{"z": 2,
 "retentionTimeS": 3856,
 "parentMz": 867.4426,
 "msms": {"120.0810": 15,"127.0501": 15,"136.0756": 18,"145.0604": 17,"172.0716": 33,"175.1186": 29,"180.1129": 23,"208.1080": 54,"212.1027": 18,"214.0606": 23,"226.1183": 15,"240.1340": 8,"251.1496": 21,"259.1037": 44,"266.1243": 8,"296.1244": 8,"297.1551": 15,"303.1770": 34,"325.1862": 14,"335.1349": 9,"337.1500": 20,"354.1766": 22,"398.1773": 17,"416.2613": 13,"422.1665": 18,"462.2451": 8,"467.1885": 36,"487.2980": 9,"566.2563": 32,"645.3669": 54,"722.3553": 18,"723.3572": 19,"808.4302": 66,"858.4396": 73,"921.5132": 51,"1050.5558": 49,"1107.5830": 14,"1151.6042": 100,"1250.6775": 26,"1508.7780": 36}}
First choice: QPSGNVTELYGTAIGAR, probability 0.99
Chemical formula: C74H120N22O26
Matched intensity: 74%
Cleavages seen: 11 of 16
From protein: Proteasome subunit alpha type-6 (PRE5, P40302)
Position in protein: 148-164
Observed mass: 1732.871 Da
Cleavage: one end was not made by the enzyme
Residues the ladder does not order: Q1-P2, S3-N5, G11-T12, G15-A16
Matched peaks: 175.1186 (y1 +R); 303.1770 (y3 +GA); 416.2613 (y4 +I); 487.2980 (y5 +A); 645.3669 (y7 +GT); 808.4302 (y8 +Y); 921.5132 (y9 +L); 1050.5558 (y10 +E); 1151.6042 (y11 +T); 1250.6775 (y12 +V); 1508.7780 (y15 +SGN); 226.1183 (b2 +QP); 208.1080 (b2-H2O); 296.1244 (b3-NH3); 467.1885 (b5-NH3); 566.2563 (b6-NH3); 858.4396 (precursor-H2O(2+)); 127.0501 (internal SG-H2O); 145.0604 (internal SG); 172.0716 (internal GN); 259.1037 (internal SGN); 136.0756 (imm. Y)

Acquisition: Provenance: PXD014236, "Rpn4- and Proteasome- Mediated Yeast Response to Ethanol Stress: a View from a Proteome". The sample under study is from Saccharomyces cerevisiae. Digestion was done with trypsin. What were the spectra measured on? Q Exactive HF.